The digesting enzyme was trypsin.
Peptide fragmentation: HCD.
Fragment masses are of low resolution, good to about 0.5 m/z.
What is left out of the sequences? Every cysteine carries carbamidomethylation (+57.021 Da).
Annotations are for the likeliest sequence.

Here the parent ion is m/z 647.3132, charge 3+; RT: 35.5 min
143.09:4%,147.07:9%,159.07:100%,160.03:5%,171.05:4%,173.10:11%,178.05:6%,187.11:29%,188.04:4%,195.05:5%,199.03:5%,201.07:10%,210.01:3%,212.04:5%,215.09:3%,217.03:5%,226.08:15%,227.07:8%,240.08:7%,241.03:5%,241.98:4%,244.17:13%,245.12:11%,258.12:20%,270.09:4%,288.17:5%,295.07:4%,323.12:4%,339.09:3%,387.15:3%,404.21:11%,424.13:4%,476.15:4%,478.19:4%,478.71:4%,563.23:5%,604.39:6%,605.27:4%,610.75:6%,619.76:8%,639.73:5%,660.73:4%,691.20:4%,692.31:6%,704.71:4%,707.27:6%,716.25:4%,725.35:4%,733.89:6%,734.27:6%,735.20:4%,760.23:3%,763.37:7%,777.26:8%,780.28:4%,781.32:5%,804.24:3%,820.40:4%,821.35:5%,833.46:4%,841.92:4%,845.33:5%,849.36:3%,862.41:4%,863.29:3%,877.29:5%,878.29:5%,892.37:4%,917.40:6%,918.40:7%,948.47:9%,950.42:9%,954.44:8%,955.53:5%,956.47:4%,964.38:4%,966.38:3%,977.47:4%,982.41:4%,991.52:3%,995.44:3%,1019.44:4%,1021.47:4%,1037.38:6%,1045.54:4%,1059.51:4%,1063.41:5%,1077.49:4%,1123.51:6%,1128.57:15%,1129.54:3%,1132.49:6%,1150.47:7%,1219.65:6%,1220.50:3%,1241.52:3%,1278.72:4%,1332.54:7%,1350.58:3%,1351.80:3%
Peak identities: 147.07 is y1 +Q, 404.21 is y3 +KE, 862.41 is y7, 991.52 is y8 +E, 1128.57 is y9 +H, 1241.52 is y10 +L, 733.89 is y12(2+) +PQ, 841.92 is y14(2+) +ES, 187.11 is b2 +SV, 258.12 is b3 +A, 240.08 is b3-H2O, 159.07 is a2, 1129.54 is y9 isotope
Assignment: SVAESPQLHEEESLKEQ
Probability: 99%
Modifications: none
Formula: C81H130N22O33
Precursor error: +0.4 ppm
Share of listed intensity explained: 32%
Peptide ends: one end was not made by the enzyme